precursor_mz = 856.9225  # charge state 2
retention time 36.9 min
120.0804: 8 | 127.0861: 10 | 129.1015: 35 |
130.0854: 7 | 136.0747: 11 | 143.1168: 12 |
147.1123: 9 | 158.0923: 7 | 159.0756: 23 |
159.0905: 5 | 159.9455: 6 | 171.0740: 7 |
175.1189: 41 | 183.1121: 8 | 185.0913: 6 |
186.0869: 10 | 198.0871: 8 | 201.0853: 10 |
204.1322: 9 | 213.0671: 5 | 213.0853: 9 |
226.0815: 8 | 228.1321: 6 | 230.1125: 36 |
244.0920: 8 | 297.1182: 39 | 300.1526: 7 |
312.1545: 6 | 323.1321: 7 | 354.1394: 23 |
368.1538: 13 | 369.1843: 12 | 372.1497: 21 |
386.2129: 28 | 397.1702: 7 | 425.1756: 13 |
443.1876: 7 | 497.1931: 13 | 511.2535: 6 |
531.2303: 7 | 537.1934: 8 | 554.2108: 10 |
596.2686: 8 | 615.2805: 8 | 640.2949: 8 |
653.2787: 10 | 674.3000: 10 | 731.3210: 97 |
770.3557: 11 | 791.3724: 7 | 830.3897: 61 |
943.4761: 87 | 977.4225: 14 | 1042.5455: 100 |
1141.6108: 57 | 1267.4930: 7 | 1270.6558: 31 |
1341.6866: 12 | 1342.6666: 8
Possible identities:
- E(cam)GQAEVVLVGC(cam)GAPNR 0.55
- (cam)-EGQAEVVLVGC(cam)GAPNR 0.15
Precursor neutral mass: 1711.830 Da
Explained peaks (first sequence): 158.0923 y_1-NH3; 159.0756 a_1; 175.1189 y_1; 186.0869 int(GQ); 201.0853 int(AE); 226.0815 b_2-H2O; 244.0920 b_2; 300.1526 int(AEV); 354.1394 b_3-H2O; 369.1843 y_3-NH3; 372.1497 b_3; 386.2129 y_3; 425.1756 b_4-H2O; 443.1876 b_4; 554.2108 b_5-H2O; 653.2787 b_6-H2O; 674.3000 y_6; 731.3210 y_7; 770.3557 b_7; 830.3897 y_8; 943.4761 y_9; 1042.5455 y_10; 1141.6108 y_11; 1270.6558 y_12; 1341.6866 y_13

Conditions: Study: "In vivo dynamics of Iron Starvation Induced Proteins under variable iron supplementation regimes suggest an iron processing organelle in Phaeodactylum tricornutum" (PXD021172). Sample: Phaeodactylum tricornutum. Sample conditions: material: cells. The protease here was trypsin. Instrument: Q Exactive Plus.